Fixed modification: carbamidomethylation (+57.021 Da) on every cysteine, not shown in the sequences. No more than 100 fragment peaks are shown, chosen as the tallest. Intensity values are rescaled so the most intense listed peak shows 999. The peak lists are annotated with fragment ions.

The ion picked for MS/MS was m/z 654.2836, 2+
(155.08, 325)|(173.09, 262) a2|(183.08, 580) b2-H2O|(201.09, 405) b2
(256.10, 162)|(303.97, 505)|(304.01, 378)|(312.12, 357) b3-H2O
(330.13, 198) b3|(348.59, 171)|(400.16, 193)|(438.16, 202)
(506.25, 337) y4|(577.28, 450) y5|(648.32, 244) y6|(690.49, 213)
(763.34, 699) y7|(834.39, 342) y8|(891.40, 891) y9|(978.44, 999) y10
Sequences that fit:
1. EAESGADAATEEK - high
Modifications: none | Elemental formula: C51H82N14O26 | Error: +0.1 ppm | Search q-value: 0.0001 | Source protein: A kinase (PRKA) anchor protein 12b (akap12b, A0A0R4IC31) | Protein's organism: Danio rerio

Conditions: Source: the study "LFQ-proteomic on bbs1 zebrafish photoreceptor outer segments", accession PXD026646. Taxonomy: Danio rerio. Sample conditions: material: photoreceptor outer segments (retina); genotype: bbs1 knockout; time: adult, 5 months; extract: sucrose gradient enriched outer segments. Cleavage enzyme: trypsin. Instrument: Q Exactive HF (fragmentation by HCD).